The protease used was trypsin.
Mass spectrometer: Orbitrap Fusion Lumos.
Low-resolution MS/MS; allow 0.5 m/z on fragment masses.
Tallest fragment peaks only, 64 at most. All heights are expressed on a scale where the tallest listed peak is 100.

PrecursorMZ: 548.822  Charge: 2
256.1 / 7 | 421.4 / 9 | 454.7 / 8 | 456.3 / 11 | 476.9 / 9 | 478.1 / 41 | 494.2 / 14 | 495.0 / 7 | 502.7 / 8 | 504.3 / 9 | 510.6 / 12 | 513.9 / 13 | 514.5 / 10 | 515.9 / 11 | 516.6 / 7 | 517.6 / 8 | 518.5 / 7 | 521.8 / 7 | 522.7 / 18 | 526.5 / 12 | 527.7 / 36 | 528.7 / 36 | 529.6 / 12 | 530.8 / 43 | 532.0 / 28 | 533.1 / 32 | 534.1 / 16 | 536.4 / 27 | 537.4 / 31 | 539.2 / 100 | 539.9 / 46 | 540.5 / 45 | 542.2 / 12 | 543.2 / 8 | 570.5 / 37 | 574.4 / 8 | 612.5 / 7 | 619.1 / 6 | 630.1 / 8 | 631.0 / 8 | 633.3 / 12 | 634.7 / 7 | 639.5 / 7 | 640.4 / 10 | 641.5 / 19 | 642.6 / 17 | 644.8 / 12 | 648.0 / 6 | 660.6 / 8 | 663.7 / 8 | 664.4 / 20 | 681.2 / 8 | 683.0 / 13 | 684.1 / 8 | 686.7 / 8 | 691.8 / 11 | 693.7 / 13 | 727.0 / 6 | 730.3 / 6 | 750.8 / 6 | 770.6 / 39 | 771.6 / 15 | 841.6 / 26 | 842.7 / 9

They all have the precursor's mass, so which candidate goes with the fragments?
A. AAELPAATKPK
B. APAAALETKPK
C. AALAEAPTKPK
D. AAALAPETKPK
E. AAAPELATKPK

Selected: C, AALAEAPTKPK. b and y ions matched to peaks: 1 for A, 1 for B, 9 for C, 3 for D and 1 for E.

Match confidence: very strong, 99%
Peaks accounted for:
y8(2+): 421.4
b5: 456.3
y9(2+): 478.1
y5: 570.5
y6: 641.5
y7: 770.6
y7 13C: 771.6
y8: 841.6
y8 13C: 842.7